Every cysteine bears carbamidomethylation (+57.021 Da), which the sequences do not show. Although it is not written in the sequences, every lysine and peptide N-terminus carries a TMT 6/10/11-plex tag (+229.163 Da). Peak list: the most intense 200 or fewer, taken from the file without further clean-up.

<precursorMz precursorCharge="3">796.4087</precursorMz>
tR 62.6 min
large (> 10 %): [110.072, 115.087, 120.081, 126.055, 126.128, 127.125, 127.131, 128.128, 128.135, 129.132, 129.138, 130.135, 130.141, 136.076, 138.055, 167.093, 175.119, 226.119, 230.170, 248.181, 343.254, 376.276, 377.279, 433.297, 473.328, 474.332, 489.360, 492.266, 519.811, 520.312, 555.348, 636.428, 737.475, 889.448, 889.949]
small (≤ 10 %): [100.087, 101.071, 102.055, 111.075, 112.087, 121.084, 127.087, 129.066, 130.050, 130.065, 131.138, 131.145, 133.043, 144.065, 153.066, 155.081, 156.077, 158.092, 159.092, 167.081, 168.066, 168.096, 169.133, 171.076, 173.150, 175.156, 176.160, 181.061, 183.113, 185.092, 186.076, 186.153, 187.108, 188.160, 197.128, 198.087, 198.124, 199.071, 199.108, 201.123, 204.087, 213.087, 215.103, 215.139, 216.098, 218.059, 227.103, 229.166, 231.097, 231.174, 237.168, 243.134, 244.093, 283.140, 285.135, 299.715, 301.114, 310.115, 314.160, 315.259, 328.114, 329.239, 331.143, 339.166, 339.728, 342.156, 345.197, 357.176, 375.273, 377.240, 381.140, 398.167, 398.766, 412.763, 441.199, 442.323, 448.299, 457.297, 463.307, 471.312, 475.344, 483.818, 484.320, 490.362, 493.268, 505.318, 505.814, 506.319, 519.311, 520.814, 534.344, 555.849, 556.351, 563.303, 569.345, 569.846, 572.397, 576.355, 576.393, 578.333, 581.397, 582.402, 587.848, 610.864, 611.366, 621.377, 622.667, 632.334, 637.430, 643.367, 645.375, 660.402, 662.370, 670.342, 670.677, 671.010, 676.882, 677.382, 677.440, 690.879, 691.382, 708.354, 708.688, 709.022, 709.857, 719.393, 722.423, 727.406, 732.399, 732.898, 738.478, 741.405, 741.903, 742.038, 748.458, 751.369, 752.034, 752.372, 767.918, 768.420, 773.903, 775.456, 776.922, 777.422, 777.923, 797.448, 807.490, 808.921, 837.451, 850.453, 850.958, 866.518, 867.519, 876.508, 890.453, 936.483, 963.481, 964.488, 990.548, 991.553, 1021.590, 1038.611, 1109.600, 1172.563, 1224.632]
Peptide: FN[+0.9840]AVLTNPQGDYDTSTGK
Assignment confidence: almost certain, 99%
Formula: C99[13C]8H165N23[15N]2O36 | Monoisotopic mass: 2386.2058 Da | Precursor mass error: -0.6 ppm | Share of listed intensity explained: 52% | Bond coverage: 14 of 17 | Protein match: Complement C1q subcomponent subunit C (C1QC, P02747) | Location: 140-157 | Order not fixed by the main ion series: P8-Q9, G10-Y12
Interpreted peaks:
376.276,y1
433.297,y2
534.344,y3
621.377,y4
722.423,y5
837.451,y6
1172.563,y9
377.240,b1
492.266,b2
563.303,b3
662.370,b4
775.456,b5
876.508,b6
990.548,b7
283.140,internal-PQG
301.114,internal-QGD
398.167,internal-PQGD
101.071,imm Q
120.081,imm F
136.076,imm Y
230.170,cleaved tag
126.128,reporter ion
127.125,reporter ion
127.131,reporter ion
128.128,reporter ion
128.135,reporter ion
129.132,reporter ion
129.138,reporter ion
130.135,reporter ion
130.141,reporter ion
131.138,reporter ion
131.145,reporter ion
121.084,imm F iso1
231.174,cleaved tag iso1
377.279,y1 iso1
493.268,b2 iso1
991.553,b7 iso1

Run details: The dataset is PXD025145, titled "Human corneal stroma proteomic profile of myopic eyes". The biological source of the sample is Homo sapiens. Recorded for this sample: run type: fraction series; material: corneal stroma tissue (surgical lenticule); clinical group: myopia; tmt channels: low myopia (3 pools) and high myopia (3 pools); fraction: fraction 5. Proteolysis: trypsin. Acquisition: HCD on Q Exactive.